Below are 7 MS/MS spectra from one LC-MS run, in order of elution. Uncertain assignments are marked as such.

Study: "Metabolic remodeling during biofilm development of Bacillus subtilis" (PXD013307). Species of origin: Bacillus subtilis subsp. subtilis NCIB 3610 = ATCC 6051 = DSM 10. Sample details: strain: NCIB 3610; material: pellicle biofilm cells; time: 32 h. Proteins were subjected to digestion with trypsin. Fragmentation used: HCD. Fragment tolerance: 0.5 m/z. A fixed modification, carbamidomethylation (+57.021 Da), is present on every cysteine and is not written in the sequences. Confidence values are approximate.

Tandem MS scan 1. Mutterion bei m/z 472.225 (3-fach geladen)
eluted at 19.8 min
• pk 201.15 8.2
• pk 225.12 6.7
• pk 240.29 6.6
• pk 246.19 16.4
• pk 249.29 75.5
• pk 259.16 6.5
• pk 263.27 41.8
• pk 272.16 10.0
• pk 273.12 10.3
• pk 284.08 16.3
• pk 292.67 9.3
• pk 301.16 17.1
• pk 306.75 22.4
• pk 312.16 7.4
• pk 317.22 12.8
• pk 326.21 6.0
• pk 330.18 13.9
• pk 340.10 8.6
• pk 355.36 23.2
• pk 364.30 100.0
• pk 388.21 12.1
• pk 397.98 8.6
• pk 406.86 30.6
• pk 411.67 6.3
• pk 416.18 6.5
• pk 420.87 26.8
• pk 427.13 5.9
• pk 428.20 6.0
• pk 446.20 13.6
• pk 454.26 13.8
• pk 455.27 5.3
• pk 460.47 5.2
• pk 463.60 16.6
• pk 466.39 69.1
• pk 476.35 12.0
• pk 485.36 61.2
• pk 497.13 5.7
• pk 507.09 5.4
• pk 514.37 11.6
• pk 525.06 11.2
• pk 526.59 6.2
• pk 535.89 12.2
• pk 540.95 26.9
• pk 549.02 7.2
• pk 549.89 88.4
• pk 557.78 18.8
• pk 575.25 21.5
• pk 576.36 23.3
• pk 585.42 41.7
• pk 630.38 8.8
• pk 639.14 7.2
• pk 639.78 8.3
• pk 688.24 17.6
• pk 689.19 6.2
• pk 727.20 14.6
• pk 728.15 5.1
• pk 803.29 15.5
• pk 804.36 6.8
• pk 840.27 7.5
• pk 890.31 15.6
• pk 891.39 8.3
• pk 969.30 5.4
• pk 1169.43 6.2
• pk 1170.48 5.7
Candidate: HYSHSDIEEAVK
Confidence in the match: near certain
Modifications: none
Intensity explained: 74%
Backbone bonds with an ion: 10 of 11
From protein: Spore coat protein G (cotG, P39801)
Precursor neutral mass: 1413.653 Da
Fragment ions:
- 246.19: y2
- 263.27: b4^2
- 273.12: a2
- 301.16: b2
- 306.75: b5^2
- 317.22: y3
- 355.36: b6-H2O^2
- 364.30: b6^2
- 388.21: b3
- 411.67: b7-H2O^2
- 420.87: b7^2
- 428.20: y4-H2O
- 446.20: y4
- 466.39: prec-H2O^3
- 476.35: b8-H2O^2
- 485.36: b8^2
- 497.13: a4
- 507.09: b4-H2O
- 514.37: y9^2
- 525.06: b4
- 540.95: b9-H2O^2
- 549.89: b9^2
- 557.78: y10^2
- 575.25: y5
- 576.36: b10-H2O^2
- 585.42: b10^2
- 630.38: y11-H2O^2
- 639.78: y11^2
- 688.24: y6
- 689.19: y6 M+1
- 727.20: b6
- 728.15: b6 M+1
- 803.29: y7
- 804.36: y7 M+1
- 840.27: b7
- 890.31: y8
- 891.39: y8 M+1
- 969.30: b8
- 1169.43: b10
- 1170.48: b10 M+1

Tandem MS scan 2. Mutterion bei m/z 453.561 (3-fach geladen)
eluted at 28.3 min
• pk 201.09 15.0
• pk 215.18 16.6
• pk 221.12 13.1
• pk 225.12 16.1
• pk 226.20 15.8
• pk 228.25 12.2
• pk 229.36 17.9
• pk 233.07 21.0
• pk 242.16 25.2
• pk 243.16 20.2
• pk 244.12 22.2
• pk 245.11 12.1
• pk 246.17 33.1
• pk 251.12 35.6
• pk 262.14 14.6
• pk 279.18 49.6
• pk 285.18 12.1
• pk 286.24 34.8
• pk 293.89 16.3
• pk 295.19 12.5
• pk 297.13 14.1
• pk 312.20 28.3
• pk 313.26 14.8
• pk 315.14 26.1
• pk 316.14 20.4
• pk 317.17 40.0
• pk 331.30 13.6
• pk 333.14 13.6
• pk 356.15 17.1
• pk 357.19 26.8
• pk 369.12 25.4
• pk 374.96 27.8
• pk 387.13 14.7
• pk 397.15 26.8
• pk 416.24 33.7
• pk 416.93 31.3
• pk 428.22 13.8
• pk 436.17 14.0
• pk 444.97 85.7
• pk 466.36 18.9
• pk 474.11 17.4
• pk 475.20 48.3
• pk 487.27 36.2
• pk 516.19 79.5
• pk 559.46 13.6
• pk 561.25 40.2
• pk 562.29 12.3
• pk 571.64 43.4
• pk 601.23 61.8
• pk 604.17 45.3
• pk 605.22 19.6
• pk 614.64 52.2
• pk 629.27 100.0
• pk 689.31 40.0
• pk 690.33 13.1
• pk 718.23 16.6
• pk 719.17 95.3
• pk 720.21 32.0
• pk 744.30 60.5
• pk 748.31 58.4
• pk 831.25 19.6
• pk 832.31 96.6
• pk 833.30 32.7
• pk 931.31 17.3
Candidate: IQDAVLN[Deamidated]EYHR
Confidence in the match: very likely
Modifications: deamidation on N7
Intensity explained: 29%
Backbone bonds with an ion: 8 of 10
From protein: Putative septation protein SpoVG (spoVG, P28015)
Precursor neutral mass: 1357.661 Da
Fragment ions:
- 242.16: b2
- 312.20: y2
- 357.19: b3
- 369.12: b7-H2O^2
- 416.93: y6^2
- 428.22: b4
- 466.36: y7^2
- 475.20: y3
- 559.46: y9^2
- 604.17: y4
- 605.22: y4 M+1
- 719.17: y5
- 720.21: y5 M+1
- 832.31: y6
- 833.30: y6 M+1
- 931.31: y7

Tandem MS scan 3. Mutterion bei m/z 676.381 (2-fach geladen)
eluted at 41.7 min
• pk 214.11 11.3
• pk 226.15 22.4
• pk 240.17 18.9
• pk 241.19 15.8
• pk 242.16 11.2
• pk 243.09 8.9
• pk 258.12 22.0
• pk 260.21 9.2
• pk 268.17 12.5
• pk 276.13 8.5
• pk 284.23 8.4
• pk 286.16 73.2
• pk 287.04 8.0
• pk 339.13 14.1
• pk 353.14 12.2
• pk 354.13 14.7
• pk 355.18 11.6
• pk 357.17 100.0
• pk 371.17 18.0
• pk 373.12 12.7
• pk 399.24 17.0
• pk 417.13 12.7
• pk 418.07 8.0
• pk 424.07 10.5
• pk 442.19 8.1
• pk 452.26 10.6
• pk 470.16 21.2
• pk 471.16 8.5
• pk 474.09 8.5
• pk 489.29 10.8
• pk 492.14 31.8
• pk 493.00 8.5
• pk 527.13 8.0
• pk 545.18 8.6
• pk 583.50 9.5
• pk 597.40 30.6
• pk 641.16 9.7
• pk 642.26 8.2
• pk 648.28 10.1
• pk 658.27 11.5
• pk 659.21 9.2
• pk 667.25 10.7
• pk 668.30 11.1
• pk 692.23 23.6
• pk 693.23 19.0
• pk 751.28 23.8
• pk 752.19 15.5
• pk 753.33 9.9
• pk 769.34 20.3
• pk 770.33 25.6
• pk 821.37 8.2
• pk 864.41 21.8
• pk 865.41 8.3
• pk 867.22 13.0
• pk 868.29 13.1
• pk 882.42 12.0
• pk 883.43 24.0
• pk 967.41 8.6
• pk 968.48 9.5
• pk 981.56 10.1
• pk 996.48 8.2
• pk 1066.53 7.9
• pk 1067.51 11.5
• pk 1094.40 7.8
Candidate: none found
Precursor neutral mass: 1350.747 Da

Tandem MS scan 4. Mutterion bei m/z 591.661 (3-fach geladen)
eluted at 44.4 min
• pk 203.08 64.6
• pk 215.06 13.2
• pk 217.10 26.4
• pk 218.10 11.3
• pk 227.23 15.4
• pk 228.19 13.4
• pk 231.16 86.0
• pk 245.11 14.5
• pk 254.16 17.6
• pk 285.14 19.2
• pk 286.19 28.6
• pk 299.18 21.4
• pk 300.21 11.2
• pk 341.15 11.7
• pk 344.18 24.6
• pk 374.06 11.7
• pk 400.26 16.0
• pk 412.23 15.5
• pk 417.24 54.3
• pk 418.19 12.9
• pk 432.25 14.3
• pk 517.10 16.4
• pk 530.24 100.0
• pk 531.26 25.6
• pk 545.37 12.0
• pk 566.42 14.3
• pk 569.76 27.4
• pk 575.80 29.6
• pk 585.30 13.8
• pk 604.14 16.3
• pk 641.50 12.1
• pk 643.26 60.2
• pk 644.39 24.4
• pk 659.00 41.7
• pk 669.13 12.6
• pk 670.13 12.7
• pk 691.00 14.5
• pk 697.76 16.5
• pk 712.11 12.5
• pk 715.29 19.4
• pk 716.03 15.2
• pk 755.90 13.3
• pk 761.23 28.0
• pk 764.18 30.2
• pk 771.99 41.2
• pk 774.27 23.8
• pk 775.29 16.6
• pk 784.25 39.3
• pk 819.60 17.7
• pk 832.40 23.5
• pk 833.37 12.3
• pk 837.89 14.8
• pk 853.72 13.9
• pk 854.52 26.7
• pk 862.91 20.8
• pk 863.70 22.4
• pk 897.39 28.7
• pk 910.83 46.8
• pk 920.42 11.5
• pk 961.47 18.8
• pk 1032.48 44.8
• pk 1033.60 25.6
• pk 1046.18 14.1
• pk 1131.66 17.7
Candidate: no confident match
Precursor neutral mass: 1771.961 Da

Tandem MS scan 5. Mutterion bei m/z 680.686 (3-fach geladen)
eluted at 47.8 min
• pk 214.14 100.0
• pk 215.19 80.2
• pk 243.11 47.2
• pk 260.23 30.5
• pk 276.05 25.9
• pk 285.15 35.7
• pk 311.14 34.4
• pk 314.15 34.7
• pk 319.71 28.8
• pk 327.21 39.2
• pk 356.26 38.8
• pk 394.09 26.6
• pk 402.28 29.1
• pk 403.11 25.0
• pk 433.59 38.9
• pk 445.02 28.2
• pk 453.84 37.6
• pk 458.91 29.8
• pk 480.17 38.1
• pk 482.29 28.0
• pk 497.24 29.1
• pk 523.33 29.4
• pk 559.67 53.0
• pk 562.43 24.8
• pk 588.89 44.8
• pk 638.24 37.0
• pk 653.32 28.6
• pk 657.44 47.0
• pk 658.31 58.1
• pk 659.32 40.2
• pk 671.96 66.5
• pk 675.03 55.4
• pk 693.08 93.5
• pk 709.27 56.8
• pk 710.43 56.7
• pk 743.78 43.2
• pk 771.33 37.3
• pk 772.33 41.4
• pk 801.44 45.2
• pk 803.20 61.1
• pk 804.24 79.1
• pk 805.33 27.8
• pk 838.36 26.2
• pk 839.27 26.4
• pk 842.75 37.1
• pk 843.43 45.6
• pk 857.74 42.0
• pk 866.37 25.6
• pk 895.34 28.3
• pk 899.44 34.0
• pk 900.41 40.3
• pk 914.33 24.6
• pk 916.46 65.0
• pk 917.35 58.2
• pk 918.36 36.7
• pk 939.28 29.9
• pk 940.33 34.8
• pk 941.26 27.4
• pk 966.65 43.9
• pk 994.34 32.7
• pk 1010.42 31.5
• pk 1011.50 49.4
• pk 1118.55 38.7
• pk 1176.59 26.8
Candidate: none found
Precursor neutral mass: 2039.036 Da

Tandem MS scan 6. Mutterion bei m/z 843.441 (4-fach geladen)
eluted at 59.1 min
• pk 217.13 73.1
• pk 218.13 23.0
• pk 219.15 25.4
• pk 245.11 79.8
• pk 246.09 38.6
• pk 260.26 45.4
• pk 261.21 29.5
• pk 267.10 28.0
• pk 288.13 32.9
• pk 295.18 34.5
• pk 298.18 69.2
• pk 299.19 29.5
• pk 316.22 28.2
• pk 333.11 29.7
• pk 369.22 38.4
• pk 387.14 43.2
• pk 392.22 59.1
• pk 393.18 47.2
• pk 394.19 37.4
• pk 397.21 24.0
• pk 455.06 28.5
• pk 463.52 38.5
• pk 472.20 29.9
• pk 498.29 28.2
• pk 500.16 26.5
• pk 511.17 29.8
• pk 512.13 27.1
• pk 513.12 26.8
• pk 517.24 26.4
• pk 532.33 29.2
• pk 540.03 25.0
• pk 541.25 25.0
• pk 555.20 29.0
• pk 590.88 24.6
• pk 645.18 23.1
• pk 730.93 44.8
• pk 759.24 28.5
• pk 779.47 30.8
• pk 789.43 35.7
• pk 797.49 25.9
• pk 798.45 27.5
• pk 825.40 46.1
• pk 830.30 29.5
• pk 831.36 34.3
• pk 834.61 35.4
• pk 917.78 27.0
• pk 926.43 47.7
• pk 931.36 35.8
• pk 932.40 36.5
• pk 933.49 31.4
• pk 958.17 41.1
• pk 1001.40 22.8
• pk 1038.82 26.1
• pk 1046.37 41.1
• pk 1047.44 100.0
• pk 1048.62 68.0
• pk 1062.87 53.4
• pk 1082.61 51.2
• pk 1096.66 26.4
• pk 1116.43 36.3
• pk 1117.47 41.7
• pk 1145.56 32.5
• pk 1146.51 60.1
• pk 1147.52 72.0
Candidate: ALSDIAGKESHVSFDQFLEQAAVHSTELVLK as its M+1 isotope
Confidence in the match: very likely
Modifications: none
Intensity explained: 15%
Backbone bonds with an ion: 9 of 30
From protein: 5'-methylthioadenosine/S-adenosylhomocysteine nucleosidase (mtnN, O32028)
Precursor neutral mass: 3369.735 Da (M+1 peak)
Fragment ions:
- 260.26: y2
- 387.14: b4
- 472.20: y4 or a5
- 500.16: b5
- 555.20: b11^2
- 779.47: b15^2
- 789.43: y7
- 926.43: y8
- 1062.87: y29^3
- 1096.66: y10

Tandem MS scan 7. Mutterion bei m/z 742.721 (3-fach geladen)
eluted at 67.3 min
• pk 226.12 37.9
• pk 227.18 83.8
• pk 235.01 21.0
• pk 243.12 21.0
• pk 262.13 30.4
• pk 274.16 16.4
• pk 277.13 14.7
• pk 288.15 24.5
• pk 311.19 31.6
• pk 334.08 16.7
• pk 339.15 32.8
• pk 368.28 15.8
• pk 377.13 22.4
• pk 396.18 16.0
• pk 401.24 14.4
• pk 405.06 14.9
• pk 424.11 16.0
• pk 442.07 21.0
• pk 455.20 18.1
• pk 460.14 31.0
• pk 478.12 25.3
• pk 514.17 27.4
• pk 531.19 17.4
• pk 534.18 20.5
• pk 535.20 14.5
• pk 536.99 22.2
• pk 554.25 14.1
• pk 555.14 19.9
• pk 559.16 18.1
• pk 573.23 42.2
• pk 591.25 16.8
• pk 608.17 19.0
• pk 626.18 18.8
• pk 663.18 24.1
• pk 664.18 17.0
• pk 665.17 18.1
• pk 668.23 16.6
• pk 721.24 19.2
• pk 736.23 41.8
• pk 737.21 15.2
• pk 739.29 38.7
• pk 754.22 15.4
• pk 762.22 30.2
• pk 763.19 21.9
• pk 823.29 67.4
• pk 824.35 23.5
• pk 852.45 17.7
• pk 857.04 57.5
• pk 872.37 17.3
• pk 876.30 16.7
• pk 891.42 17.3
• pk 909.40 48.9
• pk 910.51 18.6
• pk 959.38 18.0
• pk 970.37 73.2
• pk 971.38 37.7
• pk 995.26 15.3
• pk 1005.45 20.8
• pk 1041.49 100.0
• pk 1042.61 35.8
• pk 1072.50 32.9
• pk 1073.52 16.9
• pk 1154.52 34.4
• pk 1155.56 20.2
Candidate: IIADTPGAIGYLAFS[Dehydrated]YLTDDK
Confidence in the match: toss-up
Also possible: IIADTPGAIGYLAFSYLT[Dehydrated]DDK, long shot; IIADTPGAIGYLAFSYLTD[Dehydrated]DK, long shot; IIADTPGAIGYLAFSYLTDD[Dehydrated]K, long shot
From protein: Phosphate-binding protein PstS (pstS, P46338)
Precursor neutral mass: 2225.141 Da
Fragment ions under the best match:
- 227.18: b2
- 262.13: y2
- 377.13: y3
- 455.20: b10^2
- 460.14: y4-H2O
- 478.12: y4
- 514.17: b5
- 536.99: b11^2
- 573.23: y5-H2O
- 591.25: y5
- 668.23: b7
- 721.24: b8-H2O
- 739.29: b8
- 754.22: y6
- 823.29: y7
- 824.35: y7 M+1
- 852.45: b9
- 857.04: y16^2
- 891.42: b10-H2O
- 909.40: b10
- 910.51: b10 M+1
- 970.37: y8
- 971.38: y8 M+1
- 1041.49: y9
- 1042.61: y9 M+1
- 1072.50: b11
- 1073.52: b11 M+1
- 1154.52: y10
- 1155.56: y10 M+1